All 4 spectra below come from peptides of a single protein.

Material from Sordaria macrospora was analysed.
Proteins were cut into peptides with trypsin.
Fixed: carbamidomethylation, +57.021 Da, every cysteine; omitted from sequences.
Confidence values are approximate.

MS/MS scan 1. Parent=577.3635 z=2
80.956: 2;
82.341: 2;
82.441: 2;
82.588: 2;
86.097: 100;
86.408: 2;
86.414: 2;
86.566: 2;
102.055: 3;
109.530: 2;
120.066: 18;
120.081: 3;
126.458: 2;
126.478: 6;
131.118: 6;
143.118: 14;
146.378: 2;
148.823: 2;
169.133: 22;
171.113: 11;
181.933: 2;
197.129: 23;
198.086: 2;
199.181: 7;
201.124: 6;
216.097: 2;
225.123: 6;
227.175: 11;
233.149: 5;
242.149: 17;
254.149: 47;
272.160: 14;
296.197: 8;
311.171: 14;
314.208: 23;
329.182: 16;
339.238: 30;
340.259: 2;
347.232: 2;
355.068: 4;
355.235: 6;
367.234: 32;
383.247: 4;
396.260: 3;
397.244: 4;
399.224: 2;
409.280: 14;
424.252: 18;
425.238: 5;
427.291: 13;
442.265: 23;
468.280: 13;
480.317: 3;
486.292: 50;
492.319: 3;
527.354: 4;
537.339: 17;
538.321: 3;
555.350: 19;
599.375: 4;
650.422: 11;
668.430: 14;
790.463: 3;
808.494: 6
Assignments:
| m/z | ion |
|---|---|
| 120.066 | y(1) |
| 233.149 | y(2) |
| 486.292 | y(5) |
| 599.375 | y(6) |
| 242.149 | b(2) |
| 329.182 | b(3) |
| 442.265 | b(4) |
| 555.350 | b(5) |
| 668.430 | b(6) |
| 102.055 | y(1)-H2O |
| 272.160 | y(3)-H2O |
| 468.280 | y(5)-H2O |
| 225.123 | b(2)-NH3 |
| 311.171 | b(3)-H2O |
| 424.252 | b(4)-H2O |
| 425.238 | b(4)-NH3 |
| 537.339 | b(5)-H2O |
| 538.321 | b(5)-NH3 |
| 650.422 | b(6)-H2O |
| 527.354 | a(5) |
| 143.118 | int. GL-CO |
| 169.133 | int. PV-CO |
| 171.113 | int. GL |
| 197.129 | int. PV |
| 198.086 | int. QS-H2O |
| 199.181 | int. IL-CO |
| 201.124 | int. SI |
| 216.097 | int. QS |
| 227.175 | int. IL |
| 254.149 | int. PVG |
| 296.197 | int. SIL-H2O |
| 314.208 | int. SIL |
| 340.259 | int. ILI |
| 367.234 | int. IPVG |
| 427.291 | int. SILI |
| 86.097 | Imm-L/I |
Top hit: IQSILIPVGLT
Estimated confidence: almost certain

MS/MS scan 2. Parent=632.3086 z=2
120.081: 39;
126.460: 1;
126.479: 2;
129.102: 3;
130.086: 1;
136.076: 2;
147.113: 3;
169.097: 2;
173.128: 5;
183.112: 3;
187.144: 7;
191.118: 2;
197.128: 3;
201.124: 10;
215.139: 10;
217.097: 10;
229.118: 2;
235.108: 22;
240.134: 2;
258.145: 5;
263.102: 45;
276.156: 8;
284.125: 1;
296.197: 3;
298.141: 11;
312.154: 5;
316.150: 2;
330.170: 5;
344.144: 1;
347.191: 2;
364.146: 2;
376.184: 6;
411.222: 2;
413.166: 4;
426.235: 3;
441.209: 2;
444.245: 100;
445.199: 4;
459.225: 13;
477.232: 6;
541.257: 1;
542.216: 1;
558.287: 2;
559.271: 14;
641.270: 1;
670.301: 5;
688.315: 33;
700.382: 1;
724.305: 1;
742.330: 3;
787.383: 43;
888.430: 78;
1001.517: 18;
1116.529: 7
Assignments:
| m/z | ion |
|---|---|
| 147.113 | y(1) |
| 276.156 | y(2) |
| 347.191 | y(3) |
| 444.245 | y(4) |
| 559.271 | y(5) |
| 688.315 | y(6) |
| 787.383 | y(7) |
| 888.430 | y(8) |
| 1001.517 | y(9) |
| 1116.529 | y(10) |
| 263.102 | b(2) |
| 376.184 | b(3) |
| 477.232 | b(4) |
| 129.102 | y(1)-H2O |
| 130.086 | y(1)-NH3 |
| 258.145 | y(2)-H2O |
| 330.170 | y(3)-NH3 |
| 426.235 | y(4)-H2O |
| 541.257 | y(5)-H2O |
| 670.301 | y(6)-H2O |
| 459.225 | b(4)-H2O |
| 558.287 | b(5)-H2O |
| 235.108 | a(2) |
| 169.097 | int. PA |
| 173.128 | int. TV-CO |
| 183.112 | int. TV-H2O |
| 187.144 | int. IT-CO |
| 197.128 | int. IT-H2O |
| 201.124 | int. TV |
| 215.139 | int. IT |
| 229.118 | int. DI |
| 284.125 | int. DPA |
| 298.141 | int. PAE |
| 344.144 | int. VED |
| 413.166 | int. EDPA |
| 120.081 | Imm-F |
Top hit: FDITVEDPAEK
Estimated confidence: almost certain

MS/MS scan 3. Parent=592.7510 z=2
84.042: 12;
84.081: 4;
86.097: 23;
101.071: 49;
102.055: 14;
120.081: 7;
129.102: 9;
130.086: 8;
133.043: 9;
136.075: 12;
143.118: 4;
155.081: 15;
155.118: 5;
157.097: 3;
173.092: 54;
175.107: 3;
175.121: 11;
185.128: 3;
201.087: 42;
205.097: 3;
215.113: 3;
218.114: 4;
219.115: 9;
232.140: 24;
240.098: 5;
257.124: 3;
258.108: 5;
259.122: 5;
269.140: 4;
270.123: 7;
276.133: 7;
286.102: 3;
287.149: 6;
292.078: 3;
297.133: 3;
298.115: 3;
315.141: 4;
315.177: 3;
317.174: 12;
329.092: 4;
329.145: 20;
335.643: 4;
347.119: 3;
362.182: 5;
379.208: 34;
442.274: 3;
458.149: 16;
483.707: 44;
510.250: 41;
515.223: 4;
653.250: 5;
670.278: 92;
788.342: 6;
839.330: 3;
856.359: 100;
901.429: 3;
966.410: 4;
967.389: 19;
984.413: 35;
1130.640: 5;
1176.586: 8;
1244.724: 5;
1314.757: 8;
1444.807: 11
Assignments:
| m/z | ion |
|---|---|
| 175.121 | y(1) |
| 232.140 | y(2) |
| 379.208 | y(3) |
| 510.250 | y(4) |
| 670.278 | y(5) |
| 335.643 | y(5)++ |
| 856.359 | y(6) |
| 984.413 | y(7) |
| 201.087 | b(2) |
| 329.145 | b(3) |
| 515.223 | b(4) |
| 215.113 | y(2)-NH3 |
| 362.182 | y(3)-NH3 |
| 653.250 | y(5)-NH3 |
| 839.330 | y(6)-NH3 |
| 967.389 | y(7)-NH3 |
| 173.092 | a(2) |
| 205.097 | int. FG |
| 240.098 | int. EQ-H2O |
| 258.108 | int. EQ |
| 292.078 | int. CM |
| 347.119 | int. WC |
| 101.071 | Imm-Q |
| 102.055 | Imm-E |
| 120.081 | Imm-F |
| 133.043 | Imm-C(cam) |
Top hit: AEQWCMFGR
Estimated confidence: almost certain

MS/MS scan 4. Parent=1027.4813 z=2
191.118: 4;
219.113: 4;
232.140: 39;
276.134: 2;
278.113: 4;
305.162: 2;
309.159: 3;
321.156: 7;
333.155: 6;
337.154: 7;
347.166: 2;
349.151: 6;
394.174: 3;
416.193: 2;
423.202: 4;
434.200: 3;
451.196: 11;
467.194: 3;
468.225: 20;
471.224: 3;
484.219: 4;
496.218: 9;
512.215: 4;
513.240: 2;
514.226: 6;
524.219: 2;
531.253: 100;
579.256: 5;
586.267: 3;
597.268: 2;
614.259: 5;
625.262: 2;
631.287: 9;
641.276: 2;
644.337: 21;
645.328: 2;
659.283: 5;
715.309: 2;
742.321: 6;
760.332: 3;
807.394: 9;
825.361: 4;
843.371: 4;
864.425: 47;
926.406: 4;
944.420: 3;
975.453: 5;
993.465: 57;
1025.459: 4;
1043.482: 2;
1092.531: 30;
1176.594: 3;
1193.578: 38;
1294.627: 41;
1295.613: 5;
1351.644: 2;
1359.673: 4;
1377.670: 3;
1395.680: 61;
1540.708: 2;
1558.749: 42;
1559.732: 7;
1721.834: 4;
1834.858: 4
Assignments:
| m/z | ion |
|---|---|
| 232.140 | y(2) |
| 347.166 | y(3) |
| 434.200 | y(4) |
| 531.253 | y(5) |
| 644.337 | y(6) |
| 807.394 | y(7) |
| 864.425 | y(8) |
| 993.465 | y(9) |
| 1092.531 | y(10) |
| 1193.578 | y(11) |
| 1294.627 | y(12) |
| 1395.680 | y(13) |
| 1558.749 | y(14) |
| 219.113 | b(2) |
| 276.134 | b(3) |
| 333.155 | b(4) |
| 496.218 | b(5) |
| 659.283 | b(6) |
| 760.332 | b(7) |
| 416.193 | y(4)-H2O |
| 513.240 | y(5)-H2O |
| 514.226 | y(5)-NH3 |
| 975.453 | y(9)-H2O |
| 1377.670 | y(13)-H2O |
| 641.276 | b(6)-H2O |
| 742.321 | b(7)-H2O |
| 843.371 | b(8)-H2O |
| 944.420 | b(9)-H2O |
| 1043.482 | b(10)-H2O |
| 191.118 | a(2) |
| 305.162 | a(4) |
| 468.225 | a(5) |
| 631.287 | a(6) |
| 278.113 | int. GGY |
| 349.151 | int. AGGY |
Top hit: FAGGYYTTTVEGYIPSN[+0.9840]GR
Estimated confidence: almost certain

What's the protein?
Proline--tRNA ligase (SMACR_01158, A0A8S8ZFQ8).

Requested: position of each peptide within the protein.
FAGGYYTTTVEGYIPSNGR (237-255), FDITVEDPAEK (273-283), IQSILIPVGLT (323-333), AEQWCMFGR (532-540).

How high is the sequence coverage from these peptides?
A total of 50 of 542 residues (9%).